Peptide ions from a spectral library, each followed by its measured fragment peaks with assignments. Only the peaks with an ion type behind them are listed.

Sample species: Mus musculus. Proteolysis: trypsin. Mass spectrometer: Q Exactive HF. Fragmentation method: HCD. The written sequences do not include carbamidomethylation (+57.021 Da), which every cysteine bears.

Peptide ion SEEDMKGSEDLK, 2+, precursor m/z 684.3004
mz[102.056]=90 E immonium
mz[129.102]=999 y_1-H2O
mz[130.086]=298 y_1-NH3
mz[147.113]=595 y_1
mz[189.087]=384 a_2
mz[217.081]=433 b_2
mz[242.187]=111 y_2-H2O
mz[260.197]=836 y_2
mz[346.127]=84 b_3
mz[461.152]=256 b_4
mz[567.262]=96 y_10-H2O++
mz[576.267]=159 y_10++
mz[648.323]=501 y_6
mz[776.411]=186 y_7
mz[907.450]=201 y_8
mz[1022.485]=173 y_9
mz[1108.409]=380 b_10
mz[1151.526]=188 y_10
Confidence: 0.99

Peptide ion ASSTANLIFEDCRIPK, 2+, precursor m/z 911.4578
mz[129.102]=341 y_1-H2O
mz[130.087]=64 y_1-NH3
mz[147.113]=137 y_1
mz[159.076]=81 b_2
mz[226.155]=72 y_2-H2O
mz[228.097]=102 b_3-H2O
mz[244.165]=454 y_2
mz[299.171]=82 internal-ANL
mz[329.144]=141 b_4-H2O
mz[400.182]=58 b_5-H2O
mz[513.355]=63 y_4
mz[515.211]=93 b_6-NH3
mz[532.238]=76 b_6
mz[627.309]=82 b_7-H2O
mz[628.298]=123 b_7-NH3
mz[645.322]=210 b_7
mz[673.382]=455 y_5
mz[788.407]=185 y_6
mz[899.442]=63 y_7-H2O
mz[902.448]=86 prec-H2O++
mz[902.950]=123 prec-NH3++
mz[917.451]=279 y_7
mz[1046.497]=72 y_8-H2O
mz[1047.494]=102 y_8-NH3
mz[1064.518]=999 y_8
mz[1177.606]=687 y_9
mz[1290.674]=208 y_10
mz[1404.728]=270 y_11
mz[1465.656]=106 b_13
mz[1475.754]=116 y_12
mz[1578.750]=196 b_14
Confidence: 0.99

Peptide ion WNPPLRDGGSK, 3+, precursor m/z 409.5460
mz[86.097]=999 L/I immonium
mz[88.040]=103 D immonium
mz[129.102]=486 y_1-H2O
mz[130.087]=185 y_1-NH3
mz[147.113]=213 y_1
mz[159.092]=654 W immonium
mz[234.145]=44 y_2
mz[284.103]=468 b_2-NH3
mz[301.131]=67 b_2
mz[309.507]=39 y_9+++
mz[348.191]=117 y_4
mz[403.872]=73 prec-NH3+++
mz[406.225]=39 y_8-H2O++
mz[415.230]=466 y_8++
mz[454.751]=84 y_9-H2O++
mz[455.246]=83 y_9-NH3++
mz[463.756]=895 y_9++
mz[520.776]=114 y_10++
mz[590.307]=734 b_5-H2O
mz[732.399]=59 y_7
mz[812.434]=49 y_8-NH3
mz[829.453]=563 y_8
Confidence: 0.99